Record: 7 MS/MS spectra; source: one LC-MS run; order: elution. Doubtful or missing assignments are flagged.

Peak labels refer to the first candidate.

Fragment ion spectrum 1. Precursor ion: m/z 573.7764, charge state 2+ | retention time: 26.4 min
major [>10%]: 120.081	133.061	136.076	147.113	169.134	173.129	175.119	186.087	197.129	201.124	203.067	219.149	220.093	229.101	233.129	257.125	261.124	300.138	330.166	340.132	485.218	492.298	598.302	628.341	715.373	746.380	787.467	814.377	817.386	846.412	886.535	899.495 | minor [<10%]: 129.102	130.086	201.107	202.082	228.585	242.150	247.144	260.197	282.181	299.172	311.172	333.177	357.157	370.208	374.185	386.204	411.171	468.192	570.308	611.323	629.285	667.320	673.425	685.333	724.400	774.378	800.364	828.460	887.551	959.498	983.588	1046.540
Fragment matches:
  133.061 y1 +N
  220.093 y2 +S
  333.177 y3 +L
  817.386 y8
  201.124 b2 +SL
  330.166 b3 +E
  814.377 b8
  202.082 y2-H2O
  203.067 y2-NH3
  800.364 y8-NH3
  173.129 a2
  257.125 int AGQ
  299.172 int GQL
  300.138 int PMA
  357.157 int PMAG
  370.208 int AGQL
  386.204 int GQLS
  485.218 int PMAGQ
  598.302 int PMAGQL
Plausible peptides: {"SLEPMAGQLSN": 0.99}

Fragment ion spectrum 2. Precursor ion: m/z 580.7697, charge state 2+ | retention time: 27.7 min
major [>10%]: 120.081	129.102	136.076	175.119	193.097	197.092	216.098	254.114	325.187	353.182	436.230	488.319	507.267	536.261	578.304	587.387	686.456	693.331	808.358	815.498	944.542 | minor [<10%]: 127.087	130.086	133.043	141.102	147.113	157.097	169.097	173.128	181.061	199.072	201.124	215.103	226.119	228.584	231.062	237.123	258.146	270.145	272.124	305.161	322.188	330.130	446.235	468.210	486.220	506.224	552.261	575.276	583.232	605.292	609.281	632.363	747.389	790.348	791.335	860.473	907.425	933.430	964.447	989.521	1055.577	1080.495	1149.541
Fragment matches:
  175.119 y1 +R
  322.188 y2 +F
  436.230 y3 +N
  507.267 y4 +A
  578.304 y5 +A
  693.331 y6 +D
  808.358 y7 +D
  907.425 y8 +V
  964.447 y9 +G
  197.092 b2 +VN[Ammonia-loss]
  254.114 b3 +G
  353.182 b4 +V
  468.210 b5 +D
  583.232 b6 +D
  305.161 y2-NH3
  790.348 y7-H2O
  791.335 y7-NH3
  169.097 a2
  226.119 a3
  325.187 a4
  129.102 int GV-CO
  157.097 int GV
  215.103 int VD
  231.062 int DD
  272.124 int GVD
  330.130 int VDD
  120.081 imm(F)
Plausible peptides: {"VN[Ammonia-loss]GVDDAANFR": 0.75}

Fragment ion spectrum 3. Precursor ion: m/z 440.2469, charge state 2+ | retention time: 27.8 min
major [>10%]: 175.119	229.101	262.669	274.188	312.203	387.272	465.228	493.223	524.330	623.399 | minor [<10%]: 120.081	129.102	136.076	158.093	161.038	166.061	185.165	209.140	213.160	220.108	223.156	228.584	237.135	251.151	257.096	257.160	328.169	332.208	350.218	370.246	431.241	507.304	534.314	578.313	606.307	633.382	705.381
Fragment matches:
  175.119 y1 +R
  274.188 y2 +V
  387.272 y3 +I
  524.330 y4 +H
  262.669 y4++
  623.399 y5 +V
  312.203 y5++
  257.096 b2 +C[Pyro-carbamidomethyl]L
  493.223 b4 +VH
  606.307 b5 +I
  705.381 b6 +V
  158.093 y1-NH3
  257.160 y2-NH3
  370.246 y3-NH3
  507.304 y4-NH3
  229.101 a2
  328.169 a3
  465.228 a4
  578.313 a5
  431.241 parent-H2O++
  185.165 int LV-CO
  209.140 int VH-CO
  213.160 int LV
  223.156 int HI-CO
  237.135 int VH
  251.151 int HI
  350.218 int LVH
Plausible peptides: {"C[Pyro-carbamidomethyl]LVHIVR": 0.75}

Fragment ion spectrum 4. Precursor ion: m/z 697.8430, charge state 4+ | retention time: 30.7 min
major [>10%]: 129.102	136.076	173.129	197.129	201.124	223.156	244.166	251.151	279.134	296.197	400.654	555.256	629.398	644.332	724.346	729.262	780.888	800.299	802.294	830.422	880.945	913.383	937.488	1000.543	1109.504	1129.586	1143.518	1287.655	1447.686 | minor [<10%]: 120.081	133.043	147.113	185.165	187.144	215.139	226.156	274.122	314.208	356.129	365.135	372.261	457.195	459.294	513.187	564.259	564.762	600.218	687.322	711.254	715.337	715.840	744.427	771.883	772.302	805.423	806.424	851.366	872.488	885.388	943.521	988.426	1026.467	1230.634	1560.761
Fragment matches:
  147.113 y1 +K
  244.166 y2 +P
  372.261 y3 +K
  459.294 y4 +S
  629.398 y6 +GL
  744.427 y7 +D
  872.488 y8 +Q
  943.521 y9 +A
  1000.543 y10 +G
  1129.586 y11 +E
  1230.634 y12 +T
  1287.655 y13 +G
  644.332 y13++
  1447.686 y14 +C[Carbamidomethyl]
  724.346 y14++
  1560.761 y15 +L
  780.888 y15++
  830.422 y16++ +V
  880.945 y17++ +T
  937.488 y18++ +I
  513.187 b4
  600.218 b5 +S
  729.262 b6 +E
  365.135 b6++
  800.299 b7 +A
  400.654 b7++
  913.383 b8 +I
  457.195 b8++
  1026.467 b9 +I
  564.259 b10++ +T
  129.102 y1-H2O
  226.156 y2-H2O
  715.337 y14-H2O++
  715.840 y14-NH3++
  771.883 y15-H2O++
  711.254 b6-H2O
  356.129 b6-H2O++
  1109.504 b10-H2O
  555.256 b10-H2O++
  885.388 b16-NH3++
  772.302 a7
  173.129 int TV-CO
  187.144 int IT-CO
  197.129 int IT-H2O
  201.124 int TV
  215.139 int IT
  274.122 int LC[Carbamidomethyl]
  296.197 int ITV-H2O
  314.208 int ITV
  133.043 imm(C(cam))
  564.762 b10++ M+1
Plausible peptides: {"HSQC[Carbamidomethyl]SEAIITVLC[Carbamidomethyl]GTEGAQDGLSKPK as its M+2 isotope": 0.99}

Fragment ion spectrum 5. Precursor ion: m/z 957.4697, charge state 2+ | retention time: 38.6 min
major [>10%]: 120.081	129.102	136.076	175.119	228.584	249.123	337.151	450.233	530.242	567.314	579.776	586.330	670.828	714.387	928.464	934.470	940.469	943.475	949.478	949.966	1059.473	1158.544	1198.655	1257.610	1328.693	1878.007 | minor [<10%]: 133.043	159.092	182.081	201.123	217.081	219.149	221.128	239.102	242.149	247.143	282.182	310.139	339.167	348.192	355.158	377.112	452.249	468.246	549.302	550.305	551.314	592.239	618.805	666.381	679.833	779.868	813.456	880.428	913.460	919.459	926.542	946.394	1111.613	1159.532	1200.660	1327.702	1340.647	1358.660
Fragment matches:
  182.081 y1 +Y
  239.102 y2 +G
  310.139 y3 +A
  217.081 b2 +SE
  377.112 b3 +C[Carbamidomethyl]
  592.239 b5 +SK
  946.394 b8 +PEQ
  1059.473 b9 +L
  530.242 b9++
  1158.544 b10 +V
  579.776 b10++
  1257.610 b11 +V
  1358.660 b12 +T
  679.833 b12++
  1340.647 b12-H2O
  670.828 b12-H2O++
  337.151 int PEQ-H2O
  348.192 int VTF
  355.158 int PEQ
  468.246 int PEQL
  567.314 int PEQLV
  666.381 int PEQLVV
  120.081 imm(F)
  133.043 imm(C(cam))
  136.076 imm(Y)
Plausible peptides: {"SEC[Carbamidomethyl]SKPEQLVVTFVAGY": 0.99}

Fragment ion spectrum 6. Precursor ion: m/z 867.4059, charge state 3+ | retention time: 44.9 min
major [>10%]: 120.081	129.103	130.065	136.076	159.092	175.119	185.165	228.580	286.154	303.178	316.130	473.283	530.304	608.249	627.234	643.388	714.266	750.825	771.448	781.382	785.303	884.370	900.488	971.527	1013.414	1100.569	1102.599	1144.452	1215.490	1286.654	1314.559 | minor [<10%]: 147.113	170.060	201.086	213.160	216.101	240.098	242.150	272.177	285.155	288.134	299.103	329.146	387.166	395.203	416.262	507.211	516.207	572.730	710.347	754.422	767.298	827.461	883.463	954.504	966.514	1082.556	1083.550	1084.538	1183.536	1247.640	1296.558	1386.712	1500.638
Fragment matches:
  175.119 y1 +R
  303.178 y2 +Q
  416.262 y3 +L
  473.283 y4 +G
  530.304 y5 +G
  643.388 y6 +L
  771.448 y7 +Q
  900.488 y8 +E
  971.527 y9 +A
  1100.569 y10 +E
  1286.654 y11 +W
  627.234 b5
  714.266 b6 +S
  785.303 b7 +A
  884.370 b8 +V
  1013.414 b9 +E
  507.211 b9++
  1144.452 b10 +M
  572.730 b10++
  1215.490 b11 +A
  608.249 b11++
  1314.559 b12 +V
  1500.638 b13 +W
  750.825 b13++
  286.154 y2-NH3
  754.422 y7-NH3
  883.463 y8-NH3
  954.504 y9-NH3
  1082.556 y10-H2O
  1083.550 y10-NH3
  767.298 b7-H2O
  1296.558 b12-H2O
  201.086 int EA
  242.150 int QL
  288.134 int WE-CO
  316.130 int WE
  329.146 int AEQ
  387.166 int WEA
  395.203 int HSAV
  516.207 int WEAE
  120.081 imm(F)
  159.092 imm(W)
Plausible peptides: {"C[Carbamidomethyl]Q[Ammonia-loss]FAHSAVEMAVWEAEQLGGLQR": 0.70}

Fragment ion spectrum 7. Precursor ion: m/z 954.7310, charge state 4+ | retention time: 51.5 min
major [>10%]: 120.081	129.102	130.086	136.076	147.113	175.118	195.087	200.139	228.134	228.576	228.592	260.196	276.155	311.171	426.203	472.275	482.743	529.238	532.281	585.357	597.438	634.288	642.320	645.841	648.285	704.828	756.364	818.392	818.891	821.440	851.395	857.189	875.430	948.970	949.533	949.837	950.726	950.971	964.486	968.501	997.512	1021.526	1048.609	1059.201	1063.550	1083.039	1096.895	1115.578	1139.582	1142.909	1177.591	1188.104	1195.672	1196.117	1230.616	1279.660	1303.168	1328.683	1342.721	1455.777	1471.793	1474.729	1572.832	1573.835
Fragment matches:
  147.113 y1 +K
  276.155 y2 +E
  529.238 b4
  642.320 b5 +I
  756.364 b6 +N
  997.512 b9 +IGA
  1115.578 b20++
  1328.683 b24++
  129.102 y1-H2O
  130.086 y1-NH3
  136.076 imm(Y)
Plausible peptides: {"DYIHINIGALELSANHNILQIVDVC[Carbamidomethyl]HDVEKDEK as its M+1 isotope": 0.75, "DYIHINIGALELSANHN[Deamidated]ILQIVDVC[Carbamidomethyl]HDVEKDEK": 0.05}
Either deamidation, or the instrument picked a heavier isotope.

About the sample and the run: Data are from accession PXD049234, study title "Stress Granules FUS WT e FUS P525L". The specimen is from Homo sapiens. The study characterises the protein content of stress granules in a neural human cell model carrying wild-type FUS or the ALS-linked FUS P525L mutant. Stress granules induced by arsenite were immunoprecipitated through GFP-tagged G3BP1, with beads-only controls, in triplicate. Conditions of this sample: material: stress granule immunoprecipitate; genotype: FUS P525L; treatment: anti-GFP pull-down (GFP-G3BP1); stress: sodium arsenite 0.5 mM. Protein cleavage by trypsin. Run on Orbitrap Exploris 480, fragmented with HCD.